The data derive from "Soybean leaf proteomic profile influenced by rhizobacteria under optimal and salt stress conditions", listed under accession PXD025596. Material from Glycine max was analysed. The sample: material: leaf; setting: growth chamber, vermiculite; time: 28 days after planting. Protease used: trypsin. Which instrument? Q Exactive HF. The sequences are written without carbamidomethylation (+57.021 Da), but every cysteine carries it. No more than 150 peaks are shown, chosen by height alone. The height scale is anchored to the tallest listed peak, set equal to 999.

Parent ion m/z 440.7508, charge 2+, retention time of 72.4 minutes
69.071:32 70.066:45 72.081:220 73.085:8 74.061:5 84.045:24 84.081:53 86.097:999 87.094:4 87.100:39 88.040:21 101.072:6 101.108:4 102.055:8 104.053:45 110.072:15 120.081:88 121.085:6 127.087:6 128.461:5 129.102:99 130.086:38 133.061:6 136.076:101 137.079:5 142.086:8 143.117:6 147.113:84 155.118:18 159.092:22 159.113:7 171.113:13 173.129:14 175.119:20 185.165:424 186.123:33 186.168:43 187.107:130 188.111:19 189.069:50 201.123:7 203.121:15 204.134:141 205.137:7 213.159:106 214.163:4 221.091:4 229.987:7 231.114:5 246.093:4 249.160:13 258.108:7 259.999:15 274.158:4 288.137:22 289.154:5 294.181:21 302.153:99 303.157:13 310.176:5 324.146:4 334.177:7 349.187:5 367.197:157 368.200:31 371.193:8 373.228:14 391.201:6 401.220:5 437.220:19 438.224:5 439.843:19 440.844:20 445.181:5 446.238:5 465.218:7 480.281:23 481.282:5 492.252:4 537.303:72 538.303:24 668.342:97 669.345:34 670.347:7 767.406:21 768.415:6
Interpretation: IVMGLYGK
Confidence: almost certain, 99%
Modifications: none
Formula: C41H69N9O10S
Calculated mass: 879.4888 Da
Intensity explained: 86%
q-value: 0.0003
Source protein: Peptidyl-prolyl cis-trans isomerase (CYP24, C6SV97)
Protein's organism: Glycine max
Precursor neutral mass: 879.487 Da
Stretches of unproven order: none
Peak identities: y_1 147.11 | y_2 204.13 | y_3 367.20 | y_4 480.28 | y_5 537.30 | y_6 668.34 | y_7 767.41 | b_2 213.16 | b_4 401.22 | y_1-H2O 129.10 | y_1-NH3 130.09 | y_2-H2O 186.12 | y_2-NH3 187.11 | y_3-H2O 349.19 | a_2 185.17 | a_4 373.23 | int. GL-CO 143.12 | int. GL 171.11 | int. MG 189.07 | int. VM-CO 203.12 | int. YG 221.09 | int. VM 231.11 | int. VMG 288.14 | int. MGL 302.15 | int. GLY 334.18 | int. MGLY 465.22 | imm(V) 72.08 | imm(K-NH3) 84.08 | imm(L/I) 86.10 | imm(K) 101.11 | imm(M) 104.05 | imm(Y) 136.08 | imm(V) isotope 73.09 | imm(L/I) isotope 87.10 | imm(Y) isotope 137.08 | a_2 isotope 186.17 | y_2-NH3 isotope 188.11 | y_2 isotope 205.14 | b_2 isotope 214.16 | int. MGL isotope 303.16 | y_3 isotope 368.20 | y_4 isotope 481.28 | y_5 isotope 538.30 | y_6 isotope 669.35 | y_6 2nd isotope 670.35 | y_7 isotope 768.42